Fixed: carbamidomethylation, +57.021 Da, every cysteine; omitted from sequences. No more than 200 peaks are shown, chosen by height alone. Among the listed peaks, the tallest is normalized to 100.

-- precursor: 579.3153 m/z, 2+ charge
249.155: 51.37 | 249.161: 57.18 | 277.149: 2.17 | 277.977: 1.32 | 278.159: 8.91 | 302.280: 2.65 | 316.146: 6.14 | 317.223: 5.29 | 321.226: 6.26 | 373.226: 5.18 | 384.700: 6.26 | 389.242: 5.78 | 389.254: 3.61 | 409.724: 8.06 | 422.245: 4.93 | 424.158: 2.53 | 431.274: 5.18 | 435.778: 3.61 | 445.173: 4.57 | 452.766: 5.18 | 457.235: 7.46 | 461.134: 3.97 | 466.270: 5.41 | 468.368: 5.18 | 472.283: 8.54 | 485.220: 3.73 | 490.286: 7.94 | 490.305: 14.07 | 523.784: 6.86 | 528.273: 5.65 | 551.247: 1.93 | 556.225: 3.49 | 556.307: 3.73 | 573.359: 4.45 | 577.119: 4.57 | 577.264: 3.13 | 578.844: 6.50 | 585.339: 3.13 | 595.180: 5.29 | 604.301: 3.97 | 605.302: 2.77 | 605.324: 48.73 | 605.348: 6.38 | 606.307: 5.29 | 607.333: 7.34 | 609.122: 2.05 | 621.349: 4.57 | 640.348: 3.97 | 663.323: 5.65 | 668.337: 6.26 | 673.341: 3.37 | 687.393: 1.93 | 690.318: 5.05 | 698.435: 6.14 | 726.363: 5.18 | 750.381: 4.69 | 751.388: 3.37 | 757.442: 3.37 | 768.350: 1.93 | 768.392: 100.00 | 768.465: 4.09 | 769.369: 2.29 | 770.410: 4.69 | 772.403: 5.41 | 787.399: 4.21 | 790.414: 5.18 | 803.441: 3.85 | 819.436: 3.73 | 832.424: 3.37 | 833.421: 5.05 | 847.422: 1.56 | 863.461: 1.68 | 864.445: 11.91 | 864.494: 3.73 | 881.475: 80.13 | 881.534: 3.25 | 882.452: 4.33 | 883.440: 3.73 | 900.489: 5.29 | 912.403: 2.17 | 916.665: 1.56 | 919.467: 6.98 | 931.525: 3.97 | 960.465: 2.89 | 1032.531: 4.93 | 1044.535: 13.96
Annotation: y(3)+ +TLR at 389.25, y(4)+ +T at 490.31, y(5)+ +D at 605.32, y(6)+ +Y at 768.39, y(6)++ at 384.70, y(7)+ +I at 881.48, y(8)+ +Y at 1044.54, b(5)+ at 668.34, b(6)+ +T at 769.37, y(4)-H2O+ at 472.28, y(6)-H2O+ at 750.38, y(7)-H2O+ at 863.46, y(7)-NH3+ at 864.45, a(2)+ at 249.16, y(6)-H2O+ M+1 at 751.39
Interpretation: IYIYDTTLR 0.99
Modifications: none
Molecular formula: C54H84N12O16
Theoretical neutral mass: 1156.6128 Da
Precursor mass error: +2.8 ppm
Backbone bonds with an ion: 6 of 8
Protein: Citramalate synthase (BruAb1_0698, Q57E61)
Position in protein: 6-14
Protein's organism: Brucella abortus
Precursor neutral mass: 1156.616 Da
Order not shown by the fragments: T7-R9

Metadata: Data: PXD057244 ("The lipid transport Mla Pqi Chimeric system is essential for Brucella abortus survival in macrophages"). Biological source: Brucella abortus. Sample details: material: cell lysate; extract: Strep-tag affinity pull-down of MpcA (MagStrep XT beads). The sample was digested using trypsin. Source instrument: timsTOF Pro.